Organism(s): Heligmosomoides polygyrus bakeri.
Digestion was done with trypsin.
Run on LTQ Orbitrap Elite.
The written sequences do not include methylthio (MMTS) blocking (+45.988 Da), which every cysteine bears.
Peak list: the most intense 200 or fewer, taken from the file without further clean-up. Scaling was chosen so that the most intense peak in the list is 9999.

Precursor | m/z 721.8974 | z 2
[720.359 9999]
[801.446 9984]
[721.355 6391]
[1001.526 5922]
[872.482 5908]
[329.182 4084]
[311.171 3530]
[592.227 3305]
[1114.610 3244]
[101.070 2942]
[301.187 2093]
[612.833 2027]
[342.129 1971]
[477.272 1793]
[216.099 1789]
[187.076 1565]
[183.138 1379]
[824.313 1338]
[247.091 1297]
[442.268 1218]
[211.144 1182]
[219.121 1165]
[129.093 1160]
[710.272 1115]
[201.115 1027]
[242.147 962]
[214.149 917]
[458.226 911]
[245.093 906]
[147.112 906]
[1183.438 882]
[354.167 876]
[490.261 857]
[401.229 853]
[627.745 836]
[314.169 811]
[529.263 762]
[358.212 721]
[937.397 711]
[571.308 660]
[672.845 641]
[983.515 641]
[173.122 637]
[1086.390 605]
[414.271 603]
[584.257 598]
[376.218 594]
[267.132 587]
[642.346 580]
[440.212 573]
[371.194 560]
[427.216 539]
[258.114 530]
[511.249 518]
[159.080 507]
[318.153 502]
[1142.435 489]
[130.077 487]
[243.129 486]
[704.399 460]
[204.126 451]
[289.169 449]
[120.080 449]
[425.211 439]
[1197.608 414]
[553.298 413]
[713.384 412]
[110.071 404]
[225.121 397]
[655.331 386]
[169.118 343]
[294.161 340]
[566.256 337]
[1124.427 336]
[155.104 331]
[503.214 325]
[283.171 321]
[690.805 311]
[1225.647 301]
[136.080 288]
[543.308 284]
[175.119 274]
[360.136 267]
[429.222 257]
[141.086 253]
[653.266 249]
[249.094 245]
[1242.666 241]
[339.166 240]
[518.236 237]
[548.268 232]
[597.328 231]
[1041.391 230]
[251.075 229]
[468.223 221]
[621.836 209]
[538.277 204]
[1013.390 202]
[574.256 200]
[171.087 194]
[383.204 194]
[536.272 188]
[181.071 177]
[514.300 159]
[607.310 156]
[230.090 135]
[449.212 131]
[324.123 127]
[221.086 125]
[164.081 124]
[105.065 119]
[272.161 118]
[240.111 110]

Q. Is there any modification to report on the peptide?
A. No, nothing to report.

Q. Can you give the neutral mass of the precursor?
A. From (m/z − 1.00728) × 2 we get 1441.780 Da.

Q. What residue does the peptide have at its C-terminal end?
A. Lysine, symbol K.

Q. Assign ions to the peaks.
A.
m/z 147.112: y1 +K
m/z 376.218: y4 +SAA
m/z 490.261: y5 +N
m/z 704.399: y7 +TL
m/z 801.446: y8 +P
m/z 401.229: y8²⁺
m/z 872.482: y9 +A
m/z 1001.526: y10 +E
m/z 1114.610: y11 +L
m/z 1242.666: y12 +Q
m/z 621.836: y12²⁺
m/z 329.182: b3 +LSQ
m/z 442.268: b4 +L
m/z 571.308: b5 +E
m/z 642.346: b6 +A
m/z 1225.647: b12
m/z 272.161: y3-NH3
m/z 358.212: y4-H2O
m/z 983.515: y10-H2O
m/z 612.833: y12-H2O²⁺
m/z 311.171: b3-H2O
m/z 553.298: b5-H2O
m/z 301.187: a3
m/z 414.271: a4
m/z 713.384: parent-NH3²⁺
m/z 216.099: SQ internal
m/z 314.169: LEA internal
m/z 371.194: QLE internal
m/z 458.226: SQLE internal
m/z 101.070: imm. Q

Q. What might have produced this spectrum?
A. LSQLEAPTLNSAAK
Est. probability: 99%

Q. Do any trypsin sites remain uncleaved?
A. None were missed.

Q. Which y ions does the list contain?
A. y1, y4, y5, y7, y8, y9, y10, y11 and y12.

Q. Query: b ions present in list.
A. b3, b4, b5, b6 and b12.

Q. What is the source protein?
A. Movement protein (A0A183GU71), residues 8 to 21 (other genes whose proteins hold it: 1).